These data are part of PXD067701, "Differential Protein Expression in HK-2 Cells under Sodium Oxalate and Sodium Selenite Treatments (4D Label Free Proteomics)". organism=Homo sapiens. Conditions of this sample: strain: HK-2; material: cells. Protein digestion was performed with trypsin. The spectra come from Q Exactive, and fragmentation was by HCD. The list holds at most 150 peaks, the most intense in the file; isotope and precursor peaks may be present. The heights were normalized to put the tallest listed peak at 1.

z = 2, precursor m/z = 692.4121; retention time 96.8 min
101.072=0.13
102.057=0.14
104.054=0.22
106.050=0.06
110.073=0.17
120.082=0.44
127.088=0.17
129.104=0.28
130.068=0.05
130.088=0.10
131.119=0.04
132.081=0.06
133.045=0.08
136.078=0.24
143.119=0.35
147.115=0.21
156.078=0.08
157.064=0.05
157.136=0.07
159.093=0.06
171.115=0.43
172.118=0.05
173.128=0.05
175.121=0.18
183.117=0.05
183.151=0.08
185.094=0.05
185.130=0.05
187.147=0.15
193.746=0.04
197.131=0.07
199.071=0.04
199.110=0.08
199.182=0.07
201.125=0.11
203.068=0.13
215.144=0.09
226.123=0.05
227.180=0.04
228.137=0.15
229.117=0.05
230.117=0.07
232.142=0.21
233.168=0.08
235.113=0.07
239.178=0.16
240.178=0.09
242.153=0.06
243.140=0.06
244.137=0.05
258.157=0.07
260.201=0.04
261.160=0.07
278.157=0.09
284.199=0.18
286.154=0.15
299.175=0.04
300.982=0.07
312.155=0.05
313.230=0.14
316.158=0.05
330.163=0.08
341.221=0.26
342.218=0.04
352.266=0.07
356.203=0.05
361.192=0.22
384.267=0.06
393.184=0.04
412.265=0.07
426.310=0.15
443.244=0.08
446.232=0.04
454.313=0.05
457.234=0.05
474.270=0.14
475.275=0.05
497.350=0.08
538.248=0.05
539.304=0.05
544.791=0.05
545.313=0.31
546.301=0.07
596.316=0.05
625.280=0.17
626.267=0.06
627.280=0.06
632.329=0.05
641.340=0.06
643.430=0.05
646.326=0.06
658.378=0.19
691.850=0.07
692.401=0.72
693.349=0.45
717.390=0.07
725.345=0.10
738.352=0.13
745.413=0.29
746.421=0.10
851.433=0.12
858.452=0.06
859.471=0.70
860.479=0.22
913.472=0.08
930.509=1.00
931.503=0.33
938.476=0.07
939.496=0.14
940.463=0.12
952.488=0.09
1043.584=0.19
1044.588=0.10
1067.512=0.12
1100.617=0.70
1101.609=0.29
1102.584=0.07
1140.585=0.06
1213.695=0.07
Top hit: GLLGLANSLAIEGR (confident)
Mods: none | Theoretical neutral mass: 1382.7882 Da | Mass error: +15.5 ppm | Matched intensity: 39% | Bonds covered: 10 of 13 | Organism: Homo sapiens | Measured neutral mass: 1382.810 Da | Specificity: one end was not made by the enzyme
Annotation: immonium E at 102.057, a2 at 143.119, internal-LA-CO at 157.136, b2 at 171.115, b2 13C at 172.118, internal-SL-CO at 173.128, y1 at 175.121, internal-LA at 185.130, internal-LL-CO at 199.182, internal-SL at 201.125, internal-LL at 227.180, y2 at 232.142, internal-GLA at 242.153, b3 at 284.199, internal-LAN at 299.175, b4 at 341.221, y3 at 361.192, a5 at 426.310, b5 at 454.313, y4 at 474.270, y4 13C at 475.275, y5 at 545.313, y8 at 859.471, y8 13C at 860.479, y9-NH3 at 913.472, y9 at 930.509, y10 at 1043.584, y10 13C at 1044.588, y11 at 1100.617, y12 at 1213.695